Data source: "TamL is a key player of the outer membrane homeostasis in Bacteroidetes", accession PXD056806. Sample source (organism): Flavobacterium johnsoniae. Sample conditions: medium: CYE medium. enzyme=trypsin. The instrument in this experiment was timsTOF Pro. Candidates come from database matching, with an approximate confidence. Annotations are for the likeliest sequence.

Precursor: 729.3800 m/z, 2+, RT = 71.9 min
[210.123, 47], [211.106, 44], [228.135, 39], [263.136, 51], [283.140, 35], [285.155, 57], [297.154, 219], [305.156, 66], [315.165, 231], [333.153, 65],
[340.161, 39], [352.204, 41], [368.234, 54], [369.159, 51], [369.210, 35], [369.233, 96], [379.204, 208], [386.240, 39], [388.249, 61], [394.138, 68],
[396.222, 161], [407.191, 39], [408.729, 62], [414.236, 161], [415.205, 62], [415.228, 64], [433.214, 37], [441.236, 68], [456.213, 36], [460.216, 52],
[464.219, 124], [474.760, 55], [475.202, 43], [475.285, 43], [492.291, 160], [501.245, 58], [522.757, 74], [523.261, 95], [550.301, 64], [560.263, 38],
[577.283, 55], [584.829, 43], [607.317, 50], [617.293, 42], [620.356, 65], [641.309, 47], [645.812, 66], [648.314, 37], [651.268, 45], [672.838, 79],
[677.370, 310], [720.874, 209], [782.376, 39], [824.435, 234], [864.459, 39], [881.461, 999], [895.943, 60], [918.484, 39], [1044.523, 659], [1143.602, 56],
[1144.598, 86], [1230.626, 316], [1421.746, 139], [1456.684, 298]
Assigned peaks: y3 +GFR (379.204); y4 +I (492.291); y5 +Q (620.356); y6 +G (677.370); y7 +F (824.435); y8 +G (881.461); y8 2+ (441.236); y9 +Y (1044.523); y9 2+ (522.757); y10 +V (1143.602); y11 +S (1230.626); y12 2+ +N (672.838); b2 +IN (228.135); b3 +S (315.165); b4 +V (414.236); y2-NH3 (305.156); b2-H2O (210.123); b2-NH3 (211.106); b3-H2O (297.154); b4-H2O (396.222); b5-NH3 (560.263); b6-NH3 (617.293); a4 (386.240); prec-NH3 2+ (720.874); internal VY (263.136); internal FGQ (333.153); internal SVYG (407.191); y9 2+ iso1 (523.261)
Putative IDs:
1. INSVYGFGQIGFR [99%]
PTMs: none | Calculated monoisotopic mass: 1456.7463 Da | Error: -0.6 ppm | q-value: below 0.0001 | Species: Flavobacterium johnsoniae | Order not shown by the fragments: G11-R13